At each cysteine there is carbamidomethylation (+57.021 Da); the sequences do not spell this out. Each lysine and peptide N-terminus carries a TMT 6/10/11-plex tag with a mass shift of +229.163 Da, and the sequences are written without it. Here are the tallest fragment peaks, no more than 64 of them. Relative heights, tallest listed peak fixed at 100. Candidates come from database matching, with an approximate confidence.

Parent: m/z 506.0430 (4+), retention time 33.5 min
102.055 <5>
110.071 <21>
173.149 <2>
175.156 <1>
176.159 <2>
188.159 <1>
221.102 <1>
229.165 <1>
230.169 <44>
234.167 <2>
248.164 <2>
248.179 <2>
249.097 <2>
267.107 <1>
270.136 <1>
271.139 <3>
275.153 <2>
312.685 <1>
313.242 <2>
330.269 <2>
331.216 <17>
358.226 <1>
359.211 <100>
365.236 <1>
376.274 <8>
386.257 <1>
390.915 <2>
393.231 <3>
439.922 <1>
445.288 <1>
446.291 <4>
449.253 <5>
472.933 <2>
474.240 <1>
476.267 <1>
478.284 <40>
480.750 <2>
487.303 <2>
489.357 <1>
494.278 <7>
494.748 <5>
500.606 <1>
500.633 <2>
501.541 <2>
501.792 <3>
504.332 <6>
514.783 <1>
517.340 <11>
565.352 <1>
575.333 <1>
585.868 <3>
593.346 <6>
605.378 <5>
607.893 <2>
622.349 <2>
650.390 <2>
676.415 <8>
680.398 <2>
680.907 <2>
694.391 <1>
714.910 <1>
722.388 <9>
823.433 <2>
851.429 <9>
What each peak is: 376.274 (y1); 504.332 (y2); 605.378 (y3); 676.415 (y4); 517.340 (y5 2+); 585.868 (y6 2+); 390.915 (y6 3+); 650.390 (y7 2+); 714.910 (y8 2+); 393.231 (b1); 494.278 (b2); 593.346 (b3); 722.388 (b4); 851.429 (b5); 494.748 (b6 2+); 449.253 (b7 3+); 472.933 (b8 3+); 487.303 (y2-NH3); 476.267 (b2-H2O); 575.333 (b3-H2O); 365.236 (a1); 565.352 (a3); 694.391 (a4); 823.433 (a5); 501.541 (precursor-H2O 4+); 501.792 (precursor-NH3 4+); 102.055 (imm(E)); 110.071 (imm(H)); 230.169 (cleaved tag)
Best match: YTVEEHKATQK
ID confidence: 0.99
Modifications: only the fixed ones
Chemical formula: C82[13C]12H152N19[15N]3O26
Monoisotopic mass: 2020.1562 Da
Intensity explained: 46%
Cleavages seen: 10 of 10
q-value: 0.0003
From protein: GTPase IMAP family member 4 (Gimap4, Q99JY3)
Residues: 126-136
Organism: Mus musculus

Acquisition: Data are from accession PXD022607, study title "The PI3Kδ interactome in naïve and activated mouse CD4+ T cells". Sample organism: Mus musculus. Recorded for this sample: material: CD4+ T cell blasts; extract: streptavidin affinity purification; mixed: p110δ-AviTag vs control pull-down, unstimulated vs TCR-stimulated. Digest: trypsin. Data were collected with HCD fragmentation on Q Exactive Plus.